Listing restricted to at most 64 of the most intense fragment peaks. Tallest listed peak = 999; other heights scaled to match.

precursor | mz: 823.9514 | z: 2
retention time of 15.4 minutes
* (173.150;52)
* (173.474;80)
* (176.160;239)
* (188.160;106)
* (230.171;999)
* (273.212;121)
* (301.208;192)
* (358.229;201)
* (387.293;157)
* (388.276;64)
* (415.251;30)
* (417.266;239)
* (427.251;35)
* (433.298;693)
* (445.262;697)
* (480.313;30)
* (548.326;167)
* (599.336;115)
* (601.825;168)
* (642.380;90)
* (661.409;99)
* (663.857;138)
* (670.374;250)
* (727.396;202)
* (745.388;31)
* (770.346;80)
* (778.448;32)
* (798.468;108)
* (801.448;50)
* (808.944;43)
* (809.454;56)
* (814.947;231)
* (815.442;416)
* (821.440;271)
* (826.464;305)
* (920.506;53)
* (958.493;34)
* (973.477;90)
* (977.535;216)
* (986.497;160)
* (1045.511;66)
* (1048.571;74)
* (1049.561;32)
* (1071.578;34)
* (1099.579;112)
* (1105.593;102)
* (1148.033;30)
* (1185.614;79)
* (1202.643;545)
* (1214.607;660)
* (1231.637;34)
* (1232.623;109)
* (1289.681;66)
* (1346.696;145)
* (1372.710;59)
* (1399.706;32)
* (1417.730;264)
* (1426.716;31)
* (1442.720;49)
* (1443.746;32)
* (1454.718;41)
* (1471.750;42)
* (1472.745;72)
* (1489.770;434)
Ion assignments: 548.326 is y2; 661.409 is y3; 821.440 is y4; 920.506 is y5; 977.535 is y6; 1048.571 is y7; 1105.593 is y8; 1202.643 is y9; 601.825 is y9++; 1289.681 is y10; 1346.696 is y11; 301.208 is b1; 358.229 is b2; 445.262 is b3; 599.336 is b5; 670.374 is b6; 727.396 is b7; 826.464 is b8; 986.497 is b9; 1099.579 is b10; 1185.614 is y9-NH3; 427.251 is b3-H2O; 273.212 is a1; 417.266 is a3; 642.380 is a6; 798.468 is a8; 1071.578 is a10; 814.947 is p-H2O++; 815.442 is p-NH3++; 230.171 is tag ion
Call: [+229.1629]-AGSPGAGVC[+57.0215]ID[+57.0215]K[+229.1629]
Conf.: highly likely
Mods: a TMT 6/10/11-plex tag on the N-terminus, carbamidomethylation on C9, carbamidomethylation on D11 and a TMT 6/10/11-plex tag on K12
Mass error: +1.2 ppm
Explained intensity: 62%
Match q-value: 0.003

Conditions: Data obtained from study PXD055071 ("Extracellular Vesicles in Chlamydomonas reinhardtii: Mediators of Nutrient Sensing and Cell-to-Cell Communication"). Organism(s): Chlamydomonas reinhardtii. Experimental condition: material: extracellular vesicles from culture medium. Protease for the digest: trypsin. Acquisition: HCD on Orbitrap Fusion.